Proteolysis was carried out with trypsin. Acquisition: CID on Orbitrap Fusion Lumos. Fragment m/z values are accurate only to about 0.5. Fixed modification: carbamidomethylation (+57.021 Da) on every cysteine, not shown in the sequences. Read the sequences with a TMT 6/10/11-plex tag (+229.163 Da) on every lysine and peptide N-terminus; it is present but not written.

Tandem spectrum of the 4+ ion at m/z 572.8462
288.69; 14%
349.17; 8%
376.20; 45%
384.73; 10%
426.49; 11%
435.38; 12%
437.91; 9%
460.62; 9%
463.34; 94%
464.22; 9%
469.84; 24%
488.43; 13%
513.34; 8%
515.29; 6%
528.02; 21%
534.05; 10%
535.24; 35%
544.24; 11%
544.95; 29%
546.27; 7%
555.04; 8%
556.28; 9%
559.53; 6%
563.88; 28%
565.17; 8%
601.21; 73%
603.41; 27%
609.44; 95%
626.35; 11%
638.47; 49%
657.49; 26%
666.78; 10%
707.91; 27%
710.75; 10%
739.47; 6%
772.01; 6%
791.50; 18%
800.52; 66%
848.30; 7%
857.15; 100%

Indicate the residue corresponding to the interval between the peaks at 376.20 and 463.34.
The gap amounts to 87.14; the matching residue is serine (S) at residue mass 87.03.

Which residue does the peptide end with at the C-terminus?
Lysine, written K.

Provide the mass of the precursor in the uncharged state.
2287.356 Da. Working: subtract the proton mass 1.00728 from the m/z, then multiply by 4.

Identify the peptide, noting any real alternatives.
- SVPLAATSMLITQGLISK | 0.99

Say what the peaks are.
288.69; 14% [y3++]
349.17; 8% [b5++]
376.20; 45% [y1]
384.73; 10% [unknown]
426.49; 11% [unknown]
435.38; 12% [unknown]
437.91; 9% [y6++]
460.62; 9% [unknown]
463.34; 94% [y2]
464.22; 9% [y2 13C]
469.84; 24% [unknown]
488.43; 13% [y7++]
513.34; 8% [b3]
515.29; 6% [unknown]
528.02; 21% [unknown]
534.05; 10% [unknown]
535.24; 35% [b9-H2O++]
544.24; 11% [b9++]
544.95; 29% [unknown]
546.27; 7% [unknown]
555.04; 8% [unknown]
556.28; 9% [unknown]
559.53; 6% [unknown]
563.88; 28% [unknown]
565.17; 8% [unknown]
601.21; 73% [y9++ or b10++]
603.41; 27% [unknown]
609.44; 95% [unknown]
626.35; 11% [b4]
638.47; 49% [unknown]
657.49; 26% [b11++]
666.78; 10% [y10++]
707.91; 27% [b12++]
710.75; 10% [y11++]
739.47; 6% [unknown]
772.01; 6% [b13++]
791.50; 18% [b14-H2O++]
800.52; 66% [b14++]
848.30; 7% [unknown]
857.15; 100% [b15++]